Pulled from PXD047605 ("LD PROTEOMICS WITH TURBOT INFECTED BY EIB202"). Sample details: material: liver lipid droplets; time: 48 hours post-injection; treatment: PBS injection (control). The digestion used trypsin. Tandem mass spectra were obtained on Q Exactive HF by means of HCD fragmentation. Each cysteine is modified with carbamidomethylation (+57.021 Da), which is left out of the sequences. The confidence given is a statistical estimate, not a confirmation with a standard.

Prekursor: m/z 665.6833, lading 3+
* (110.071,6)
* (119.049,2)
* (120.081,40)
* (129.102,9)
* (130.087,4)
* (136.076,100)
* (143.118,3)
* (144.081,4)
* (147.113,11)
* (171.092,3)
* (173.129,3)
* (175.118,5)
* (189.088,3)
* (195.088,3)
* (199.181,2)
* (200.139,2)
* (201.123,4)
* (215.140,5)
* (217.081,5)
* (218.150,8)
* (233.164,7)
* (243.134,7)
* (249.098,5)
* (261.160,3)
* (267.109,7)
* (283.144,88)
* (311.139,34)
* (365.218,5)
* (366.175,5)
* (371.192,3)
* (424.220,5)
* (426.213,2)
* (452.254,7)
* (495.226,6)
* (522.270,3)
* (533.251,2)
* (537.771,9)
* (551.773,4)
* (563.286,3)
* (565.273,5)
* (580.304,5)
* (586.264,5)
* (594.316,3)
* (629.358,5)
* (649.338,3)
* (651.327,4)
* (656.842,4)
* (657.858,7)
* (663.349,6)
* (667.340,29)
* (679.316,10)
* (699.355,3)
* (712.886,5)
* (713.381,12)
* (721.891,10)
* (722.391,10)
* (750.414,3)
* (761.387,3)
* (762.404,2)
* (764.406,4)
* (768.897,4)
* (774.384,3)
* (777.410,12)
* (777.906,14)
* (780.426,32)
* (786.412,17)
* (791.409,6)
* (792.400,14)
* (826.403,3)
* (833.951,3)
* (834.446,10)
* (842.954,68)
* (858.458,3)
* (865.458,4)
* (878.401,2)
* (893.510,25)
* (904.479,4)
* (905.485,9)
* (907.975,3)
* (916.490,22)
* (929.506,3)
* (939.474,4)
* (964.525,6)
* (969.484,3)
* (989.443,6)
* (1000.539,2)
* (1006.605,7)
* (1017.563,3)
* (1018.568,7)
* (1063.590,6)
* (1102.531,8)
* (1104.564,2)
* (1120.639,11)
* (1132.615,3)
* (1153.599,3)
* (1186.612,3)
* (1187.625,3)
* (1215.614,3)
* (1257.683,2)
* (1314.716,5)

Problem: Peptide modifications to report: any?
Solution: No, none to report.

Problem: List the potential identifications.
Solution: YFLEQGHNILLSQSFAK
P(correct): 0.99

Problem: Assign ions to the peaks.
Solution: 110.07: imm H | 120.08: imm F | 129.10: y1-H2O | 130.09: y1-NH3 | 136.08: imm Y | 147.11: y1 | 195.09: internal-GH | 200.14: y2-H2O | 201.12: y2-NH3 | 215.14: internal-LE-CO | 218.15: y2 | 233.16: internal-FL-CO | 243.13: internal-LE | 261.16: internal-FL | 283.14: a2 | 311.14: b2 | 365.22: y3 | 371.19: internal-LEQ | 424.22: b3 | 452.25: y4 | 495.23: b8++ | 551.77: b9++ | 563.29: y5-NH3 | 580.30: y5 | 657.86: y12++ | 667.34: y6 | 712.89: y13-H2O++ | 713.38: y13-NH3++ | 721.89: y13++ | 722.39: y13++ isotope | 777.41: y14-H2O++ | 777.91: y14-NH3++ | 780.43: y7 | 786.41: y14++ | 833.95: y15-H2O++ | 834.45: y15-NH3++ | 842.95: y15++ | 893.51: y8 | 907.98: y16-NH3++ | 916.49: y16++ | 989.44: b8 | 1102.53: b9 | 1120.64: y10 | 1187.63: a10 | 1215.61: b10 | 1257.68: y11 | 1314.72: y12

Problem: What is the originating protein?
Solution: Aspartate aminotransferase (LOC118301809, A0A8D3C9M4), residues 274 to 290 (other genes whose proteins hold it: 1).

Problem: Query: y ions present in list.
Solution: y1, y2, y3, y4, y5, y6, y7, y8, y10, y11, y12, y13, y14, y15 and y16.

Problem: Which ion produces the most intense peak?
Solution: m/z 136.076 is labelled imm Y, which refers to the immonium ion of tyrosine.